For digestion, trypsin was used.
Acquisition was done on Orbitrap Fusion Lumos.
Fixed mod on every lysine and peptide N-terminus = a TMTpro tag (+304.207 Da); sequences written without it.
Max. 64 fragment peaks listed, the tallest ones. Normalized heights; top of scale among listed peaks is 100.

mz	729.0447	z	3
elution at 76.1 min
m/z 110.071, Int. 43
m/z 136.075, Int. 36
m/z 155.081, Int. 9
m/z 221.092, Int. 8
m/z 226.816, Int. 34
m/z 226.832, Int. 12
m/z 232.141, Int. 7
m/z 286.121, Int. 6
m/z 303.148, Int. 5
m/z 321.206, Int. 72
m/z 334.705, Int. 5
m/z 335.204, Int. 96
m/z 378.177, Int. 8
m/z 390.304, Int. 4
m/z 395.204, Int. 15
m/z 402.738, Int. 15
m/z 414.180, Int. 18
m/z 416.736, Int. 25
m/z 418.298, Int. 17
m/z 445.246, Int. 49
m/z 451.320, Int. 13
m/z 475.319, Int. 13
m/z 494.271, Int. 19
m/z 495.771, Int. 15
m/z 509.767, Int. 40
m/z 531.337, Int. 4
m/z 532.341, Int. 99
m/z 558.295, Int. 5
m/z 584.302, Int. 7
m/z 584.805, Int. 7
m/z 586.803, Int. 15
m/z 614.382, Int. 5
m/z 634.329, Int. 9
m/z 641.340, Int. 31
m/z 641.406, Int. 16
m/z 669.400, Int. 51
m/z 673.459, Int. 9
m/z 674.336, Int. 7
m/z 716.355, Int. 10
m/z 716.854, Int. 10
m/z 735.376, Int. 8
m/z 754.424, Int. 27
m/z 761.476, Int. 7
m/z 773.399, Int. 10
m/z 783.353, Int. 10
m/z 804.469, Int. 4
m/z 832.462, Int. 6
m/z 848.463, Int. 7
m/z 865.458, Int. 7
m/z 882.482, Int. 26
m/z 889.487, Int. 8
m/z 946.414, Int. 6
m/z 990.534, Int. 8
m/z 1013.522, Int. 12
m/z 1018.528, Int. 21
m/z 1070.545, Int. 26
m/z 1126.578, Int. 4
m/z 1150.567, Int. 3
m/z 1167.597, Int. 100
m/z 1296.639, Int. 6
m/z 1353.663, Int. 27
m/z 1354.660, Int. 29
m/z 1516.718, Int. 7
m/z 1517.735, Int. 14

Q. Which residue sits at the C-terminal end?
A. R = arginine.

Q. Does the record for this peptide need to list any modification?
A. Modifications to report: none.

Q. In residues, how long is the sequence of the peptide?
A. Length: 17 residues.

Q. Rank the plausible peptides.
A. LGGHYGEPGMQLFVYGR, near certain

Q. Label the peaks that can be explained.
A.
110.071: immonium H
136.075: immonium Y
155.081: PG internal
221.092: YG internal
232.141: y2
286.121: PGM internal
335.204: b4++
378.177: y3-NH3
390.304: a1
395.204: y3
414.180: PGMQ internal
416.736: b5++
418.298: b1
445.246: b6++
475.319: b2
494.271: y4
509.767: b7++
532.341: b3
558.295: b8++
584.302: y10++
584.805: y10++ iso1
586.803: b9++
641.340: y5
641.406: a4
669.400: b4
674.336: PGMQLF internal
716.355: b11++
716.854: b11++ iso1
754.424: y6
804.469: a5
832.462: b5
865.458: y7-NH3
882.482: y7
889.487: b6
990.534: a7
1013.522: y8
1018.528: b7
1070.545: y9
1150.567: y10-NH3
1167.597: y10
1296.639: y11
1353.663: y12
1354.660: y12 iso1
1516.718: y13

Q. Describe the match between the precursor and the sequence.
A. Referenced to the computed m/z of 729.0443, the error is +0.5 ppm.

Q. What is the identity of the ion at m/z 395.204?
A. m/z 395.204 is assigned as y3, that is, the last 3 residues (YGR), charge 1+.

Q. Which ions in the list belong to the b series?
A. b1, b2, b3, b4, b5, b6, b7, b8, b9 and b11.